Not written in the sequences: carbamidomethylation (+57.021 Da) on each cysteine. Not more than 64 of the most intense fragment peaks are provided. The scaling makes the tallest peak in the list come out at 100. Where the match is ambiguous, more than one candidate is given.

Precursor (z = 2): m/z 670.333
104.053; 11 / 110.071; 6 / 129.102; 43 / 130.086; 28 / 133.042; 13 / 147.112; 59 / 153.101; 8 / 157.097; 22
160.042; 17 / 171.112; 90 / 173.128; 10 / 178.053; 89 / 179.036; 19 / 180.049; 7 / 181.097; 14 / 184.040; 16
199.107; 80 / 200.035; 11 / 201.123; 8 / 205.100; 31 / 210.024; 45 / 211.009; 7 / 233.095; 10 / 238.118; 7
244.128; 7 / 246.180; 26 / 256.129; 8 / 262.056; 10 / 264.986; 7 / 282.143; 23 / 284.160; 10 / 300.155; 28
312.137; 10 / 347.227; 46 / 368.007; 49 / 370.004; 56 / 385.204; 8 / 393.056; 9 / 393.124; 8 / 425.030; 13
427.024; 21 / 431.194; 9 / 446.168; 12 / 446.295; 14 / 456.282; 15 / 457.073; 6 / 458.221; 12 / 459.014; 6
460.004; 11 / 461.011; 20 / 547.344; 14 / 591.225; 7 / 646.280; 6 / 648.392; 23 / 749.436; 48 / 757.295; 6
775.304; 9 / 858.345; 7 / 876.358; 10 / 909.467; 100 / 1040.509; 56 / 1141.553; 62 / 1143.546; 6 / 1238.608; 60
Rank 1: TPTMCTTTVTVK - 99%
Modified residues: only the fixed ones
Formula: C55H98N14O20S2
Theoretical neutral mass: 1338.6523 Da
Explained intensity: 62%
Backbone bonds with an ion: 11 of 11
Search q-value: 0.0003
Protein: Desmocollin-1 (DSC1, Q08554)
Observed mass: 1338.651 Da
Residues the ladder does not order: none
Annotation: 104.053 imm(M); 129.102 y1-H2O; 130.086 y1-NH3; 133.042 imm(C(cam)); 147.112 y1; 171.112 a2; 173.128 internal-TV-CO; 181.097 b2-H2O; 199.107 b2; 201.123 internal-TV; 205.100 internal-TM-CO; 233.095 internal-TM; 246.180 y2; 282.143 b3-H2O; 300.155 b3; 347.227 y3; 393.124 internal-TMC; 431.194 b4; 446.295 y4; 547.344 y5; 591.225 b5; 648.392 y6; 749.436 y7; 775.304 b7-H2O; 876.358 b8-H2O; 909.467 y8; 1040.509 y9; 1141.553 y10; 1238.608 y11

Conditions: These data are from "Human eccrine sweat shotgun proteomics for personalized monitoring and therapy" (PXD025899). The sample is from Homo sapiens. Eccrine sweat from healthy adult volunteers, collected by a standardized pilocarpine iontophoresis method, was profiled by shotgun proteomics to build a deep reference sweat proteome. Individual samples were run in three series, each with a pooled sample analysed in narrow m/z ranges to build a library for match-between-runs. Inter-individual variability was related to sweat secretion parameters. The sample: material: eccrine sweat; clinical group: healthy. Cleaved with trypsin. Acquisition instrument: Q Exactive Plus. Where isotope peaks gave a fragment's charge, it was converted to its singly charged m/z.